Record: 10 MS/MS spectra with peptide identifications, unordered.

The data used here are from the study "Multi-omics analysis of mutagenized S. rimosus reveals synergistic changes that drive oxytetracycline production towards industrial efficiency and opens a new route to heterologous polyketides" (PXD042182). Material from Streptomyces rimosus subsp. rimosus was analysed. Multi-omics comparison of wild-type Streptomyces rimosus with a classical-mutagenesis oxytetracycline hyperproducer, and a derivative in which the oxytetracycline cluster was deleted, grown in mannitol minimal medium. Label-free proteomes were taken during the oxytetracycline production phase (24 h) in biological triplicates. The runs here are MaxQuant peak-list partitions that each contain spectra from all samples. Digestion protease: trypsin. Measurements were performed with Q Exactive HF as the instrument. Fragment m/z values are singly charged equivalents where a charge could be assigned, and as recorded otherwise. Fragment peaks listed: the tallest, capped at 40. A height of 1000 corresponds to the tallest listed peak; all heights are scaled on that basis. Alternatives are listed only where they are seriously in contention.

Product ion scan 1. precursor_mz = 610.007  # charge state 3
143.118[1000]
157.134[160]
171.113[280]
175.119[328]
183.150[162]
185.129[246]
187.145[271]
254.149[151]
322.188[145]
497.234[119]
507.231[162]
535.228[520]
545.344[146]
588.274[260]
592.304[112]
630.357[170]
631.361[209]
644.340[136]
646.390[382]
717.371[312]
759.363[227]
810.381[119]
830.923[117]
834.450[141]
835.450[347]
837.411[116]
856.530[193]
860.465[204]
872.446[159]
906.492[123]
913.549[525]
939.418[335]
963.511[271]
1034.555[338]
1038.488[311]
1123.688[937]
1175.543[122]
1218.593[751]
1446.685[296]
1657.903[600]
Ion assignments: 175.119: y1 | 545.344: y5 | 646.390: y6 | 856.530: y8 | 913.549: y9 | 1123.688: y11 | 1657.903: y16 | 171.113: b2 | 143.118: a2 | 535.228: int. PDGQH
Sequences that fit:
- AVPDGQHPIGPITSGILR, strong
Chemical formula: C81H134N24O24
Residues the ladder does not order: A1-V2, P3-H7, P8-I9, P11-I12, S14-L17

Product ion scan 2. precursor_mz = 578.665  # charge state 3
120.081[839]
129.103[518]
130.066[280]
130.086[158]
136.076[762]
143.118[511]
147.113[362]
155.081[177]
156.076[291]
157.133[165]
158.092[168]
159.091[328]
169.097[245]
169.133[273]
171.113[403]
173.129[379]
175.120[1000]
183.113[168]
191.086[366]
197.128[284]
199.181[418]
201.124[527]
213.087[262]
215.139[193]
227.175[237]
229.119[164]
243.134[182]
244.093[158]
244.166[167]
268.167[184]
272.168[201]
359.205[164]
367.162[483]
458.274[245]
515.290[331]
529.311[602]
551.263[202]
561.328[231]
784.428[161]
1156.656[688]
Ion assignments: 175.120: y1 | 359.205: y3 | 458.274: y4 | 529.311: y5 | 171.113: b2 | 158.092: y1-17 | 143.118: a2 | 268.167: int. AVP | 367.162: int. PPGD
Sequences that fit:
- AVIEVTPPGDILAVPSR, strong
Chemical formula: C78H132N20O24
Residues the ladder does not order: A1-V2, I3-L12, P15-S16

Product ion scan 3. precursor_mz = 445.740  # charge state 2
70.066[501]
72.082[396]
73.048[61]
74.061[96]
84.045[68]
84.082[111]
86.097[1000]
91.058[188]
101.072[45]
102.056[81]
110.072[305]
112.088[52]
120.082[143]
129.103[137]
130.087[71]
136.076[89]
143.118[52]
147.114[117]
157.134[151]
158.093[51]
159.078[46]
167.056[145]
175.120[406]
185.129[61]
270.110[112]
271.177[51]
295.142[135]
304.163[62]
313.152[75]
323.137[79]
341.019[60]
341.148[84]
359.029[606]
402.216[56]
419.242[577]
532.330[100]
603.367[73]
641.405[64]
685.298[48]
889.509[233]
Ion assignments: 175.120: y1 | 419.242: y3 | 532.330: y4 | 603.367: y5 | 158.093: y1-17 | 402.216: y3-17 | 270.110: b3-18 | 341.148: b4-18 | 102.056: a1 | 159.078: a2 | 157.134: int. AI-28 | 185.129: int. AI | 70.066: Imm-P | 74.061: Imm-T | 84.045: Imm-E-18 | 86.097: Imm-L/I | 112.088: Imm-R-17 | 120.082: Imm-F
Sequences that fit:
- EGTAIPFR, very strong
Chemical formula: C40H63N11O12
Residues the ladder does not order: E1-T3, P6-F7

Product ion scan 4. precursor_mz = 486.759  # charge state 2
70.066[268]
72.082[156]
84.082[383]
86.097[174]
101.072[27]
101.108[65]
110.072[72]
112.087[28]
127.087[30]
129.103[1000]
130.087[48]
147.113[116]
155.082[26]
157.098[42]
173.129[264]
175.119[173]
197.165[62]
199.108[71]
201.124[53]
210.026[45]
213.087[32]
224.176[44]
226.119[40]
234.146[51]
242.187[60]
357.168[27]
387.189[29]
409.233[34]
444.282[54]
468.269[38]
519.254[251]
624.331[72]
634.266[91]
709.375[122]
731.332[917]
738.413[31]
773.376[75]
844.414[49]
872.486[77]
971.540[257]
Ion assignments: 175.119: y1 | 519.254: y5 | 731.332: y7 | 844.414: y8 | 242.187: b2 | 357.168: y7-18^2 | 224.176: b2-18 | 101.108: a1 | 70.066: Imm-P | 84.082: Imm-K-17 | 86.097: Imm-L/I | 112.087: Imm-R-17
Sequences that fit:
- KLPDGSAER, very strong
Chemical formula: C40H69N13O15
Residues the ladder does not order: P3-D4, G5-E8

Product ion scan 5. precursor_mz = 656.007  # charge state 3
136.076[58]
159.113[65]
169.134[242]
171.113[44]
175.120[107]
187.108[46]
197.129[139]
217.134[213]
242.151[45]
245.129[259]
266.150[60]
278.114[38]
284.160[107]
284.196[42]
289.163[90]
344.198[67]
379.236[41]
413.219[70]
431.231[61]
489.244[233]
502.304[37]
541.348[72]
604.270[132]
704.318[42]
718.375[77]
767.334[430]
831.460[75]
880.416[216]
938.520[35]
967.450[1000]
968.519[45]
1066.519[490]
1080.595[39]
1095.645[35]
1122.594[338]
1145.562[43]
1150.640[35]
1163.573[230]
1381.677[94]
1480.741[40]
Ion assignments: 175.120: y1 | 502.304: y4 | 718.375: y6 | 831.460: y7 | 968.519: y8 | 1122.594: y10 | 1381.677: y13 | 1480.741: y14 | 171.113: b2 | 284.196: b3
Sequences that fit:
- IGLAMVSGDPGHLTDVLDR, very strong
Chemical formula: C84H140N24O28S
Residues the ladder does not order: I1-G2, A4-M5, S7-D9, P10-G11, T14-D15, V16-D18

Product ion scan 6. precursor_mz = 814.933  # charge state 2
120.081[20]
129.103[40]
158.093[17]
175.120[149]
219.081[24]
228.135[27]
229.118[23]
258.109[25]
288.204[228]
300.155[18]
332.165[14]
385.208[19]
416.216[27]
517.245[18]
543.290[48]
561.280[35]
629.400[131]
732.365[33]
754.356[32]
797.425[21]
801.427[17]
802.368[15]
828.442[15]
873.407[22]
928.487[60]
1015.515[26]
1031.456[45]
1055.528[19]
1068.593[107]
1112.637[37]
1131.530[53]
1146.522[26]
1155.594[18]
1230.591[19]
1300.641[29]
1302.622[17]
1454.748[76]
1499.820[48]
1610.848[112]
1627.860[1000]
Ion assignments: 175.120: y1 | 801.427: y7 | 1068.593: y10 | 1499.820: y13 | 258.109: b2 | 561.280: b4 | 828.442: b7 | 1155.594: b10 | 1454.748: b13 | 158.093: y1-17 | 120.081: Imm-F
Sequences that fit:
- EQFRPVAPMVLADR, strong
Chemical formula: C72H117N21O20S
Residues the ladder does not order: F3-R4, P5-A7, P8-V10, L11-D13

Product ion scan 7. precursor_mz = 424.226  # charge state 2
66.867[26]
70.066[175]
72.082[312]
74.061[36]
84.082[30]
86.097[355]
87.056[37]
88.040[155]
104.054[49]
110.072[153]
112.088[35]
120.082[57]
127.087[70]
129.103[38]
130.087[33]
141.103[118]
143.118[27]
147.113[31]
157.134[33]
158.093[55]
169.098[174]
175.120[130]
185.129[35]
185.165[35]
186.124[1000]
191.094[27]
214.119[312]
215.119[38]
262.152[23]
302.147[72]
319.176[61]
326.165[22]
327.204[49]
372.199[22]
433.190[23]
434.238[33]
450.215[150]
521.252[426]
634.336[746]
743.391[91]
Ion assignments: 175.120: y1 | 319.176: y3 | 450.215: y4 | 521.252: y5 | 634.336: y6 | 214.119: b2 | 327.204: b3 | 158.093: y1-17 | 302.147: y3-17 | 433.190: y4-17 | 87.056: a1 | 186.124: a2 | 157.134: int. LA-28 | 185.129: int. LA | 72.082: Imm-V | 86.097: Imm-L/I | 104.054: Imm-M | 112.088: Imm-R-17
Sequences that fit:
- NVLAMSGR, very strong
Chemical formula: C34H62N12O11S
Residues the ladder does not order: N1-V2, S6-G7

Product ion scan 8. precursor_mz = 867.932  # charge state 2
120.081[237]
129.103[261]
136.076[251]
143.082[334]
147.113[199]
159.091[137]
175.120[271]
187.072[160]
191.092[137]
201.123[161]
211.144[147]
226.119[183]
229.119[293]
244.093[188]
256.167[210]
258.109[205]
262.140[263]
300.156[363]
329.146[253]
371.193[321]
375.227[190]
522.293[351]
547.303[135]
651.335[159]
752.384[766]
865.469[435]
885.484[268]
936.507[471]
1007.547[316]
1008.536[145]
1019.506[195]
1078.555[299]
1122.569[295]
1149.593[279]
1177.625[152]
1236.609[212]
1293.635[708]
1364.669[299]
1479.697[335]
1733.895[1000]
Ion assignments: 147.113: y1 | 262.140: y2 | 375.227: y3 | 522.293: y4 | 651.335: y5 | 752.384: y6 | 865.469: y7 | 936.507: y8 | 1007.547: y9 | 1122.569: y10 | 1236.609: y11 | 1293.635: y12 | 1364.669: y13 | 1479.697: y14 | 143.082: b2 | 256.167: b3 | 371.193: b4 | 129.103: y1-18 | 187.072: int. DA | 201.123: int. LD-28 | 229.119: int. LD | 244.093: int. DAG | 258.109: int. DAA | 300.156: int. ALD | 120.081: Imm-F
Sequences that fit:
- AALDAGNDAAITEFLDK, very strong
Chemical formula: C75H119N19O28
Residues the ladder does not order: none

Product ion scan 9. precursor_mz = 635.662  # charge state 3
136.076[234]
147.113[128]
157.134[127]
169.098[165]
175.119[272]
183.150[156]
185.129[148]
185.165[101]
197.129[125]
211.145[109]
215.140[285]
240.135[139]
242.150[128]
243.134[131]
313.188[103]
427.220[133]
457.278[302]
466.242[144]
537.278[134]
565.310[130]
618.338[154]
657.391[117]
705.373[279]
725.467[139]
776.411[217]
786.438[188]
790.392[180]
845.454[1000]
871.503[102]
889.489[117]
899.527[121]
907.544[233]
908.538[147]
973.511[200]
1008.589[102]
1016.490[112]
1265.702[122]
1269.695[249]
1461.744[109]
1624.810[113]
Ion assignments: 175.119: y1 | 618.338: y5 | 705.373: y6 | 776.411: y7 | 889.489: y8 | 790.392: b7 | 1016.490: b9 | 136.076: Imm-Y
Sequences that fit:
- FSHLAYAPEIASAMLQR, strong
Chemical formula: C86H133N23O24S
Residues the ladder does not order: F1-A7, P8-E9, A13-Q16

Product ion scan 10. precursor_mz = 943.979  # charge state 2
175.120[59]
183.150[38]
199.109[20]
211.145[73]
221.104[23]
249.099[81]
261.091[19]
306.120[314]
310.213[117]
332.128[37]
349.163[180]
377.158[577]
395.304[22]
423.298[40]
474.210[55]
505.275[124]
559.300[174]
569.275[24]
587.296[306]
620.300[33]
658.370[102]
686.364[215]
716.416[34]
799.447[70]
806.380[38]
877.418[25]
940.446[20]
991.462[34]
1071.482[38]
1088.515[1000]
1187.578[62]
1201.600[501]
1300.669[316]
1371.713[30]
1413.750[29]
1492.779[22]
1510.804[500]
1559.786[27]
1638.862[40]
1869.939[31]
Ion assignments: 175.120: y1 | 505.275: y5 | 620.300: y6 | 806.380: y7 | 877.418: y8 | 991.462: y9 | 1088.515: y10 | 1201.600: y11 | 1300.669: y12 | 1413.750: y13 | 1510.804: y14 | 1638.862: y16 | 249.099: b2 | 306.120: b3 | 377.158: b4 | 474.210: b5 | 587.296: b6 | 686.364: b7 | 799.447: b8 | 1071.482: y10-17 | 221.104: a2 | 349.163: a4 | 559.300: a6 | 658.370: a7 | 183.150: int. PL-28 | 211.145: int. PL | 310.213: int. PLV | 423.298: int. PLVL
Sequences that fit:
- [Gln->pyro-Glu]-QHGAPLVLPNAWDTASAR, very strong
Chemical formula: C84H127N25O25
Residues the ladder does not order: Q1-H2, T14-A17